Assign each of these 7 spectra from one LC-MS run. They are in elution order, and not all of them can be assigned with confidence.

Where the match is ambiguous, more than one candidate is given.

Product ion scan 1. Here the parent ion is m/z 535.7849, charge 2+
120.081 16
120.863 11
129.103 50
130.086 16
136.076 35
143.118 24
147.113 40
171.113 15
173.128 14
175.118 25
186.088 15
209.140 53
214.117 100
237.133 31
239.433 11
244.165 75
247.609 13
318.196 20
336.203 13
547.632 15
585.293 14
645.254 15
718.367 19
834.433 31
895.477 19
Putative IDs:
* HVVFGATDPK	80%
Ions assigned:
147.113,y1
244.165,y2
834.433,y8
237.133,b2
336.203,b3
129.103,y1-H2O
130.086,y1-NH3
318.196,b3-H2O
209.140,a2
120.081,imm. F

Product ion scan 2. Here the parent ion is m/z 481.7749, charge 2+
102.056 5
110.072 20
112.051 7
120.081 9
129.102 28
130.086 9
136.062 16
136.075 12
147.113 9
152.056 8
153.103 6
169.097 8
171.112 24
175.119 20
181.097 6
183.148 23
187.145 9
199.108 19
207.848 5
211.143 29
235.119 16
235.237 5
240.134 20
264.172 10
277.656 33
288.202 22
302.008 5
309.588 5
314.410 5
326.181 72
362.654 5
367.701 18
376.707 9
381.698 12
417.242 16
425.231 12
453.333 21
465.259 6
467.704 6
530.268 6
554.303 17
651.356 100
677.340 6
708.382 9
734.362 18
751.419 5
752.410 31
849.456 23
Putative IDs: unknown

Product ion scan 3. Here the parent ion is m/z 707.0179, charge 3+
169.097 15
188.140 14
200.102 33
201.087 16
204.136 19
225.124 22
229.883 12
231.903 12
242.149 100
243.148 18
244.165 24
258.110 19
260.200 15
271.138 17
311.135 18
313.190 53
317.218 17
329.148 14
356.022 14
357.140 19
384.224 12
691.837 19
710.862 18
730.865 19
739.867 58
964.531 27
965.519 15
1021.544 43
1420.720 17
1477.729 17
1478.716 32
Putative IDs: unidentified

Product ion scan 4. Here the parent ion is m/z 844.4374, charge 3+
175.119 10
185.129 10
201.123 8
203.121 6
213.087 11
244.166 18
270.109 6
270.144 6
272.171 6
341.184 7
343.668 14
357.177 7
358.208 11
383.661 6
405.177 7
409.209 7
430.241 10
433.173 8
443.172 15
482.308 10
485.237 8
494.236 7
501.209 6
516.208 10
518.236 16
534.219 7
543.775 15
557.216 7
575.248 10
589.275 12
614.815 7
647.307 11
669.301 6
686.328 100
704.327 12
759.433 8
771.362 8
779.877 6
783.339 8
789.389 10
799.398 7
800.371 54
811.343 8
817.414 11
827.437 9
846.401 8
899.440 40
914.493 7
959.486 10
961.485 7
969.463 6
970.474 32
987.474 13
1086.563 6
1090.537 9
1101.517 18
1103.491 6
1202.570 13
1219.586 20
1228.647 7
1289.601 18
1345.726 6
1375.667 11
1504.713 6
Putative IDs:
* SLISEHGYSEVTLDQISAQVGVAK	45%
Ions assigned:
759.433,y8
201.123,b2
1103.491,b10
1202.570,b11

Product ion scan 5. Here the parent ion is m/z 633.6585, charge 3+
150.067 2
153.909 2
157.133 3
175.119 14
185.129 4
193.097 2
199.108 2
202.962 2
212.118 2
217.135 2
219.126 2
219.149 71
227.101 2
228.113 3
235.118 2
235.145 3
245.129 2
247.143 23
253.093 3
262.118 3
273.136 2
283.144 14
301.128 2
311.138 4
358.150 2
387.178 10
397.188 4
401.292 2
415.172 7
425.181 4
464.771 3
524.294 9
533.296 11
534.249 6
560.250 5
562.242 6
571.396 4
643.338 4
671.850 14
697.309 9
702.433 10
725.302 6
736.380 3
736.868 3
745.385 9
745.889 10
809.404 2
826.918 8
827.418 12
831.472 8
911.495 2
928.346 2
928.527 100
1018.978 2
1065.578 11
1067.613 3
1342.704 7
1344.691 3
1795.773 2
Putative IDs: no peptide assigned

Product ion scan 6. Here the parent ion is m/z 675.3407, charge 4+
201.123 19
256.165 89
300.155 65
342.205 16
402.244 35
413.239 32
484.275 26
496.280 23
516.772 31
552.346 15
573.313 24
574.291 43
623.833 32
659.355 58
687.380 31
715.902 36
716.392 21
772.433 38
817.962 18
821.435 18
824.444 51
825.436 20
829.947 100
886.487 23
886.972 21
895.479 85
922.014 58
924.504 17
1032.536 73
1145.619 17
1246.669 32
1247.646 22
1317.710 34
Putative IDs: unassigned

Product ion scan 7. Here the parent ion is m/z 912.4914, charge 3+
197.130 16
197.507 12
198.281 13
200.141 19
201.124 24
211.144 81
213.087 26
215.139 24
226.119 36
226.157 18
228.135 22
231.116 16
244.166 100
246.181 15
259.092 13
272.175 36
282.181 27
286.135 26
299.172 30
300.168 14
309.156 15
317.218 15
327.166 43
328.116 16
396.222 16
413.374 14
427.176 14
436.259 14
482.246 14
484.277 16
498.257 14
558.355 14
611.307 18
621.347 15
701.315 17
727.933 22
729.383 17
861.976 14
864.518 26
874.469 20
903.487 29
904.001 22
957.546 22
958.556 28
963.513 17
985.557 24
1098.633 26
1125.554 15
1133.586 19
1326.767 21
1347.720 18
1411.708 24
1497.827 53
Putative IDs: not identified

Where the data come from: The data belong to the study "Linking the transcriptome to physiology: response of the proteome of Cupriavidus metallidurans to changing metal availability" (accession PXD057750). Origin (species): Cupriavidus metallidurans CH34. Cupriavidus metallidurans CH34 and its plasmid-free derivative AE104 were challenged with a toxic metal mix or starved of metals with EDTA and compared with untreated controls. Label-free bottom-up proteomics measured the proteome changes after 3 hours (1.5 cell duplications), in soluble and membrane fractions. Sample conditions: medium: Tris-buffered mineral salt medium with sodium gluconate. The digesting enzyme was trypsin. Instrument used: Orbitrap Exploris 480. Fragmentation used: HCD.